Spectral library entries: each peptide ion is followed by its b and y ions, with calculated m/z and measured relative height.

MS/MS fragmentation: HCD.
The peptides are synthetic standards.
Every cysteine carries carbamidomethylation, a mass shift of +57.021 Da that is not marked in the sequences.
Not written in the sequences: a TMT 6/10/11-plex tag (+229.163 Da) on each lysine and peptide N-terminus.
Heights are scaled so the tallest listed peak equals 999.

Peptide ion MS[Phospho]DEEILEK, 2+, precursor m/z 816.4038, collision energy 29
- (361.211,410) "b1+"
- (376.276,999) "y1+"
- (505.318,360) "y2+"
- (528.209,130) "b2+"
- (618.402,420) "y3+"
- (643.236,350) "b3+"
- (772.279,130) "b4+"
- (860.529,240) "y5+"
- (901.321,300) "b5+"
- (989.572,490) "y6+"
- (1104.599,280) "y7+"
- (1256.532,170) "b8+"

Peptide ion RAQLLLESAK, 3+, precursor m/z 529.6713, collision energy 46
- (193.639,202) "b1++"
- (229.158,177) "b2++"
- (293.187,734) "b3++"
- (349.729,468) "b4++"
- (376.276,999) "y1+"
- (386.271,177) "b1+"
- (406.271,493) "b5++"
- (447.313,493) "y2+"
- (457.308,430) "b2+"
- (462.813,202) "b6++"
- (527.335,202) "b7++"
- (534.345,898) "y3+"
- (570.851,25) "b8++"
- (585.367,379) "b3+"
- (663.387,480) "y4+"
- (698.451,430) "b4+"
- (776.472,228) "y5+"
- (811.535,266) "b5+"
- (889.556,38) "y6+"
- (924.619,63) "b6+"
- (1053.662,38) "b7+"
- (1140.694,38) "b8+"

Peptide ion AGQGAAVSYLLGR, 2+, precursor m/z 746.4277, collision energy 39
- (175.119,669) "y1+"
- (232.140,240) "y2+"
- (301.207,609) "b1+"
- (345.224,100) "y3+"
- (358.229,360) "b2+"
- (486.287,350) "b3+"
- (543.309,250) "b4+"
- (614.346,709) "b5+"
- (621.372,130) "y5+"
- (685.383,999) "b6+"
- (708.404,220) "y6+"
- (784.451,569) "b7+"
- (807.472,140) "y7+"
- (871.484,579) "b8+"
- (878.509,180) "y8+"
- (949.547,130) "y9+"
- (1006.568,519) "y10+"
- (1034.547,500) "b9+"
- (1134.627,90) "y11+"
- (1147.631,330) "b10+"
- (1191.648,599) "y12+"
- (1260.715,90) "b11+"
- (1317.736,220) "b12+"

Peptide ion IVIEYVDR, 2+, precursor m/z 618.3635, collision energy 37
- (175.119,999) "y1+"
- (290.146,30) "y2+"
- (343.254,370) "b1+"
- (389.214,30) "y3+"
- (442.323,330) "b2+"
- (552.278,220) "y4+"
- (555.407,220) "b3+"
- (681.320,50) "y5+"
- (684.449,490) "b4+"
- (794.404,140) "y6+"
- (847.513,240) "b5+"
- (893.473,260) "y7+"
- (946.581,50) "b6+"
- (1061.608,170) "b7+"

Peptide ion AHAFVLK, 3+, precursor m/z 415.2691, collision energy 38
- (219.637,729) "b2++"
- (255.155,390) "b3++"
- (301.207,330) "b1+"
- (328.690,90) "b4++"
- (376.276,669) "y1+"
- (438.266,999) "b2+"
- (489.360,889) "y2+"
- (509.303,649) "b3+"
- (588.428,270) "y3+"
- (656.372,130) "b4+"
- (735.497,50) "y4+"

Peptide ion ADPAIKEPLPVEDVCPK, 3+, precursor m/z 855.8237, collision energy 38
- (301.207,130) "b1+"
- (376.276,170) "y1+"
- (416.234,999) "b2+"
- (473.328,769) "y2+"
- (513.287,20) "b3+"
- (527.837,180) "b6++"
- (584.324,110) "b4+"
- (586.813,30) "y8++"
- (592.358,490) "b7++"
- (633.359,290) "y3+"
- (640.884,230) "b8++"
- (697.426,480) "b9++"
- (732.428,220) "y4+"
- (745.953,20) "b10++"
- (795.487,50) "b11++"
- (847.455,120) "y5+"
- (860.008,40) "b12++"
- (917.522,200) "b13++"
- (935.031,30) "y12++"
- (967.056,30) "b14++"
- (976.497,120) "y6+"
- (991.573,20) "y13++"
- (1047.071,20) "b15++"
- (1054.666,30) "b6+"
- (1075.618,210) "y15++"
- (1133.132,10) "y16++"
- (1172.618,300) "y8+"
- (1183.709,60) "b7+"
- (1280.761,10) "b8+"
- (1285.702,20) "y9+"
- (1382.755,120) "y10+"
- (1393.846,30) "b9+"
- (1511.798,20) "y11+"